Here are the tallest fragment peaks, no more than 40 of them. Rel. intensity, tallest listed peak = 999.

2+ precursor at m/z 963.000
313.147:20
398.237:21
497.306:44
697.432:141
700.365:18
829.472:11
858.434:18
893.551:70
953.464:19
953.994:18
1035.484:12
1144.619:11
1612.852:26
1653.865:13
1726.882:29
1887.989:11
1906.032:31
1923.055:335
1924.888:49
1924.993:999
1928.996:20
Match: PTNPTGNVVTDEELGLLR
Match confidence: 60%
Marked peaks:
ion	m/z
b3	313.15
y7	829.47
prec-H2O(2+)	953.99
y10	1144.62
y15	1612.85
y16	1726.88
prec	1924.99

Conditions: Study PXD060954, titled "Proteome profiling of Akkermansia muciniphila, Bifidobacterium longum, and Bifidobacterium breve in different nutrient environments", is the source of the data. The sample material stems from Akkermansia muciniphila ATCC BAA-835. Digested with trypsin. Spectrometer: timsTOF Pro.